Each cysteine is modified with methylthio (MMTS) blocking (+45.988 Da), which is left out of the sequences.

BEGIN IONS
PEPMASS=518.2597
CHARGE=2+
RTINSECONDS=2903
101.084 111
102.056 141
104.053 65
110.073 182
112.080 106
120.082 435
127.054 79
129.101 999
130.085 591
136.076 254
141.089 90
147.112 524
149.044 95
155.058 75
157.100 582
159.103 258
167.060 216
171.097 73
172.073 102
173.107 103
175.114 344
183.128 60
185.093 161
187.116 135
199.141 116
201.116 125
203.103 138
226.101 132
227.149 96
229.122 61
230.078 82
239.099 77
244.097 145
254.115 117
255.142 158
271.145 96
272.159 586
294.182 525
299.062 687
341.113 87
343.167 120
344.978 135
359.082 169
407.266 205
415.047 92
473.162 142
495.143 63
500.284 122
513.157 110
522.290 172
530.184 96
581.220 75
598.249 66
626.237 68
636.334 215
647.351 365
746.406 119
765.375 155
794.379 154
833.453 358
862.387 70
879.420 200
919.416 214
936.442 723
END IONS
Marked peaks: 147.112 y1 +K; 294.182 y2 +F; 407.266 y3 +I; 522.290 y4 +D; 636.334 y5 +N; 765.375 y6 +E; 879.420 y7 +N; 936.442 y8 +G; 157.100 b2 +VG; 271.145 b3 +N; 130.085 y1-NH3; 862.387 y7-NH3; 919.416 y8-NH3; 254.115 b3-NH3; 129.101 a2; 172.073 GN internal; 230.078 ND internal; 473.162 NEND internal; 102.056 imm. E; 120.082 imm. F
Potential peptides:
  VGNENDIFK | 0.99
PTMs: none | Mass error: +1.5 ppm | Matched intensity: 48% | Cleavages seen: 8 of 8 | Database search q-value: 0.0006 | Measured neutral mass: 1034.505 Da

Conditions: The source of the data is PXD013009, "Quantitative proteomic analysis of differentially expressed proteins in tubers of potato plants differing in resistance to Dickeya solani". The analysed material came from Solanum tuberosum. Lyophilized tuber tissue solubilized in ammonium bicarbonate/SDS, acetone precipitated, Lys-C and trypsin digested; nanoACQUITY BEH C18 nano-LC (5-35% acetonitrile, 180 min) coupled to Q Exactive, data-dependent MS/MS. Experimental condition: material: tuber tissue. Proteins were subjected to digestion with trypsin. Acquisition was done on Q Exactive.